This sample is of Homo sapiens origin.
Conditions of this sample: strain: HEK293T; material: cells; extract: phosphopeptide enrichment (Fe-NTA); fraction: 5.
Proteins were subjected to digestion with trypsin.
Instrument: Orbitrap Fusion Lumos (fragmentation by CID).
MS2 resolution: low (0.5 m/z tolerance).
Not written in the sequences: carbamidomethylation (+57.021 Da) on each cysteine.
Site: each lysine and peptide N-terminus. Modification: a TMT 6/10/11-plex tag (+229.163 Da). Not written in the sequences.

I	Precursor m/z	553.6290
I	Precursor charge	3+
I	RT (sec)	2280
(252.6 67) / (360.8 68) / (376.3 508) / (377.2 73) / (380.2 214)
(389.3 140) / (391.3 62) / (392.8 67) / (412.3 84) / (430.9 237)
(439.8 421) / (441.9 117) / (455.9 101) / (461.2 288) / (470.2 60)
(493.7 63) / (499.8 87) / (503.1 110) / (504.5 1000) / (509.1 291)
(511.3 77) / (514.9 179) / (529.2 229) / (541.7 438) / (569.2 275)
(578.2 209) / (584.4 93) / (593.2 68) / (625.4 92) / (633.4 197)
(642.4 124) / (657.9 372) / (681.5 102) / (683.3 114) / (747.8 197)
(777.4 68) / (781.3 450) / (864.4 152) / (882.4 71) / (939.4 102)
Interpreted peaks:
- 376.3: y1
- 504.5: y2
- 252.6: y2^2
- 633.4: y3
- 360.8: y4^2
- 777.4: y5
- 389.3: y5^2
- 439.8: y6^2
- 781.3: b5
- 391.3: b5^2
- 882.4: b6
- 441.9: b6^2
- 939.4: b7
- 470.2: b7^2
- 578.2: b9^2
- 642.4: b10^2
- 380.2: y5-H2O^2
- 430.9: y6-H2O^2
- 584.4: b4-H3PO4
- 864.4: b6-H2O
- 392.8: b6-H3PO4^2
- 461.2: b7-H2O^2
- 529.2: b9-H3PO4^2
- 593.2: b10-H3PO4^2
- 377.2: y1 13C
Suggested sequence: SVS(+79.97)VVTGSEQK
P(correct): 75%
Not ruled out: S(+79.97)VSVVTGSEQK (25%)
The doubt is over which residue is modified.
Source protein: Centrosomal protein of 131 kDa (CEP131, Q9UPN4); Organism: Homo sapiens